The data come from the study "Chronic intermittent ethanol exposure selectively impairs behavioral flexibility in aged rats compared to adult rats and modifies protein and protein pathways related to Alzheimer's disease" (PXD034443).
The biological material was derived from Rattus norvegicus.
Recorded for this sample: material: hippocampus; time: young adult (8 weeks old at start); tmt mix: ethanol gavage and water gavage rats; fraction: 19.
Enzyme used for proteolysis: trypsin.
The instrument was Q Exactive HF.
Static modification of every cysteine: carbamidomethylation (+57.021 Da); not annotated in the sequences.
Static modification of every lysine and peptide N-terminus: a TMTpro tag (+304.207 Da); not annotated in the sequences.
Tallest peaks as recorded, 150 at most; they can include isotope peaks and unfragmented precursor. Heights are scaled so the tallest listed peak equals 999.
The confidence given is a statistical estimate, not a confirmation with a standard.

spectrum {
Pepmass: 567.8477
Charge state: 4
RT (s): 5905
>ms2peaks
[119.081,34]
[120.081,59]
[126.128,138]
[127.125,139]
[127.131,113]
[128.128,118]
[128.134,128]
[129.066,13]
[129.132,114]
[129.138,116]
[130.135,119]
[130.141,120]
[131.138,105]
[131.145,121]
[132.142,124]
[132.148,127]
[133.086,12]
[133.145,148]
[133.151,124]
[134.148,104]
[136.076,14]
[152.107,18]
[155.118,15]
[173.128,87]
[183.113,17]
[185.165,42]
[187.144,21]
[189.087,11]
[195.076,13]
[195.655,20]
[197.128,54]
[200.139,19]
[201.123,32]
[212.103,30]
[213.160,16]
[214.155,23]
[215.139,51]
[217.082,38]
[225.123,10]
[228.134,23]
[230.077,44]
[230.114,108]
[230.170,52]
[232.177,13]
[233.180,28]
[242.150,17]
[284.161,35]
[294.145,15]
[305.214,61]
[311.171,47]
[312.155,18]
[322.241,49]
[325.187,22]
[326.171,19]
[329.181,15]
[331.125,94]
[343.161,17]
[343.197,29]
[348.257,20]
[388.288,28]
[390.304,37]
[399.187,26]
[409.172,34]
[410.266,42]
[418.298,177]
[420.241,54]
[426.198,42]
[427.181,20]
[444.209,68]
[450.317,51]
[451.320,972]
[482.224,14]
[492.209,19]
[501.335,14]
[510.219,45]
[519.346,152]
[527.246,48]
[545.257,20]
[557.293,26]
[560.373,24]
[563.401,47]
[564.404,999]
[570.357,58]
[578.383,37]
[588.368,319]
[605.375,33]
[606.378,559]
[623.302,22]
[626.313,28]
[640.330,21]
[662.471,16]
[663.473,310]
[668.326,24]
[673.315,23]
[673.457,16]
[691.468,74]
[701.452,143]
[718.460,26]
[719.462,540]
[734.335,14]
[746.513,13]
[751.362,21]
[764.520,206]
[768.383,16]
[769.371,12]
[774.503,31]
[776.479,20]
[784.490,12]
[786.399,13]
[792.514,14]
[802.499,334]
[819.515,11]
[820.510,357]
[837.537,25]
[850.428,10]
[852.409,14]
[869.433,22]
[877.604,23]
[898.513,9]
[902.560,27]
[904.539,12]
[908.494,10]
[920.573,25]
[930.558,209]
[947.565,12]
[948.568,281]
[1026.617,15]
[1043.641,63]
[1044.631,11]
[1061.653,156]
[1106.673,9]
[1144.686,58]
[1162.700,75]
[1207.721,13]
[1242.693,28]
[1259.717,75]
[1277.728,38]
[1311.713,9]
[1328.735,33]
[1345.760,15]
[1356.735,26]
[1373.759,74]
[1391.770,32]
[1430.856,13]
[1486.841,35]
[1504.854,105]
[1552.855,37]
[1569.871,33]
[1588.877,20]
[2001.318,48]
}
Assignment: ITSLTQLTDNLTVLK
How sure: 0.99
Other contenders: none close
Chemical formula: C89[13C]14H180N20[15N]4O31
Calculated mass: 2267.3597 Da
Error: +0.9 ppm
Matched intensity: 84%
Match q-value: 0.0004
Organism: Rattus norvegicus
Residues whose order the peaks leave open: none
Assignments: y1 (451.320); y2 (564.404); y3 (663.473); y4 (764.520); y5 (877.604); y7 (1106.673); y8 (1207.721); b1 (418.298); b2 (519.346); b3 (606.378); b4 (719.462); b5 (820.510); b6 (948.568); b7 (1061.653); b8 (1162.700); b9 (1277.728); b10 (1391.770); b11 (1504.854); y4-H2O (746.513); y10-H2O (1430.856); b2-H2O (501.335); b3-H2O (588.368); b4-H2O (701.452); b5-H2O (802.499); b6-H2O (930.558); b7-H2O (1043.641); b7-NH3 (1044.631); b8-H2O (1144.686); b9-H2O (1259.717); b10-H2O (1373.759); b11-H2O (1486.841); b12-NH3 (1588.877); a1 (390.304); a3 (578.383); a4 (691.468); a5 (792.514); a6 (920.573); SL-CO internal (173.128); SL-H2O internal (183.113); VL-CO internal (185.165); LT-CO internal (187.144); TS internal (189.087); LT-H2O internal (197.128); NL-CO internal (200.139); SL internal (201.123); TQ-H2O internal (212.103); VL internal (213.160); QL-CO internal (214.155); LT internal (215.139); TD internal (217.082); NL internal (228.134); DN internal (230.077); TQ internal (230.114); QL internal (242.150); NLT-H2O internal (311.171); LTQ-H2O internal (325.187); NLT internal (329.181); TDN internal (331.125); DNL internal (343.161); LTQ internal (343.197); LTDN internal (444.209); tag ion (305.214); reporter ion (126.128); reporter ion (127.125); reporter ion (127.131); reporter ion (128.128); reporter ion (128.134); reporter ion (129.132); reporter ion (129.138); reporter ion (130.135); reporter ion (130.141); reporter ion (131.138); reporter ion (131.145); reporter ion (132.142); reporter ion (132.148); reporter ion (133.145); reporter ion (133.151); reporter ion (134.148)